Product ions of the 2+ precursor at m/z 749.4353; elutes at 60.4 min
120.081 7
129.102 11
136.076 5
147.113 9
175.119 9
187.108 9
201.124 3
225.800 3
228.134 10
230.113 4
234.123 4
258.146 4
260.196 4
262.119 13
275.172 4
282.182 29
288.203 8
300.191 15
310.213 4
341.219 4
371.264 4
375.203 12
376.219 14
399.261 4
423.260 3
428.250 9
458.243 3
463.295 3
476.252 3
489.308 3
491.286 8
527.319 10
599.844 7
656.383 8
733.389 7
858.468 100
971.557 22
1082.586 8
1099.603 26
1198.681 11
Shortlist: {"VSLVQIPSKEELR": 0.99}
Mods: none; Calculated mass: 1496.8562 Da; Precursor mass error: -0.1 ppm; Matched intensity: 71%; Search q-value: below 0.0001; From protein: Eukaryotic translation initiation factor 3 subunit B (LOC101267059, A0A3Q7EK17); Stretches of unproven order: V1-S2, P7-E11
Assigned peaks: y1 (175.119), y2 (288.203), y7 (858.468), y8 (971.557), y9 (1099.603), y10 (1198.681), y10^2 (599.844), y11^2 (656.383), b2 (187.108), b3 (300.191), b4 (399.261), b5 (527.319), y9-NH3 (1082.586), b3-H2O (282.182), a4 (371.264), int SL (201.124), int VQ (228.134), int KE (258.146), int LVQ (341.219), int SLVQ (428.250)

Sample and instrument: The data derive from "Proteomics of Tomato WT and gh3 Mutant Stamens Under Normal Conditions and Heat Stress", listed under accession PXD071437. The specimen is from Solanum lycopersicum. The sample: strain: Micro-Tom; material: stamens from 10 mm floral buds. Enzyme: trypsin. The measurements were made on Q Exactive.